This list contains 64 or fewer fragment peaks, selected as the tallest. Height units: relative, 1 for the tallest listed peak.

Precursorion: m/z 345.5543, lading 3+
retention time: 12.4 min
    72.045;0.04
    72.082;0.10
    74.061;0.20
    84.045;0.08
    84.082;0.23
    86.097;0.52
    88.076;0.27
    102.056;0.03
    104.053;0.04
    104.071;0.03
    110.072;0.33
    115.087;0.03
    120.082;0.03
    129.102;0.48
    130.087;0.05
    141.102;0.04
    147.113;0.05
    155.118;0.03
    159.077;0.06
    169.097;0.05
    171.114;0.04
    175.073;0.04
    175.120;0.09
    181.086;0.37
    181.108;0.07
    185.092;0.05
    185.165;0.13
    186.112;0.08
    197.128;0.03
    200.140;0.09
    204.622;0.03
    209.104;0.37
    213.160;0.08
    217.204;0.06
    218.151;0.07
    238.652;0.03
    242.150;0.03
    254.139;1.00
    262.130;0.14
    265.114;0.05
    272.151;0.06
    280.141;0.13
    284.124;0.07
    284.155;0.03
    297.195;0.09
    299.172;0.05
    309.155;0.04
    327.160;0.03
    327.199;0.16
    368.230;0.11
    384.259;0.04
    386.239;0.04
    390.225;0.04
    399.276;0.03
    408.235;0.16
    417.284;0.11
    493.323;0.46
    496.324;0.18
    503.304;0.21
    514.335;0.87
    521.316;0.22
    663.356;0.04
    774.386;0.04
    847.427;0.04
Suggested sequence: HAAKIPAKAK - 99%
Modifications: none; Share of listed intensity explained: 59%; From protein: Pleckstrin homology domain-containing family G member 1 (PLEKHG1, Q9ULL1); Protein's organism: Homo sapiens; Observed mass: 1033.641 Da
Peaks accounted for:
    72.045;0.04 = ?
    72.082;0.10 = ?
    74.061;0.20 = y1++
    84.045;0.08 = ?
    84.082;0.23 = imm. K-NH3
    86.097;0.52 = imm. L/I
    88.076;0.27 = ?
    102.056;0.03 = ?
    104.053;0.04 = ?
    104.071;0.03 = ?
    110.072;0.33 = imm. H
    115.087;0.03 = ?
    120.082;0.03 = ?
    129.102;0.48 = y1-H2O
    130.087;0.05 = y1-NH3
    141.102;0.04 = int. PA-CO
    147.113;0.05 = y1
    155.118;0.03 = ?
    159.077;0.06 = ?
    169.097;0.05 = int. PA
    171.114;0.04 = ?
    175.073;0.04 = ?
    175.120;0.09 = ?
    181.086;0.37 = ?
    181.108;0.07 = a2
    185.092;0.05 = ?
    185.165;0.13 = ?
    186.112;0.08 = ?
    197.128;0.03 = ?
    200.140;0.09 = y2-H2O
    204.622;0.03 = b4++
    209.104;0.37 = b2
    213.160;0.08 = ?
    217.204;0.06 = ?
    218.151;0.07 = y2
    238.652;0.03 = ?
    242.150;0.03 = ?
    254.139;1.00 = ?
    262.130;0.14 = b3-H2O
    265.114;0.05 = ?
    272.151;0.06 = ?
    280.141;0.13 = b3
    284.124;0.07 = ?
    284.155;0.03 = ?
    297.195;0.09 = int. PAK
    299.172;0.05 = ?
    309.155;0.04 = ?
    327.160;0.03 = ?
    327.199;0.16 = ?
    368.230;0.11 = int. PAKA
    384.259;0.04 = int. AAKI
    386.239;0.04 = ?
    390.225;0.04 = b4-H2O
    399.276;0.03 = y4-H2O
    408.235;0.16 = b4
    417.284;0.11 = y4
    493.323;0.46 = a5
    496.324;0.18 = ?
    503.304;0.21 = b5-H2O
    514.335;0.87 = y5
    521.316;0.22 = b5
    663.356;0.04 = ?
    774.386;0.04 = ?
    847.427;0.04 = ?

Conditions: The biological source of the sample is Homo sapiens. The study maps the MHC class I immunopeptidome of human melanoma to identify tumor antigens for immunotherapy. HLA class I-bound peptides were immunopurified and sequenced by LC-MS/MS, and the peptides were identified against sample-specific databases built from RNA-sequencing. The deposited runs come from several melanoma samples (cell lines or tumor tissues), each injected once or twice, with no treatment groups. Conditions of this sample: extract: MHC class I immunoprecipitated peptides. Measurement was carried out with no protease digestion. Tandem mass spectra were obtained on orbitrap.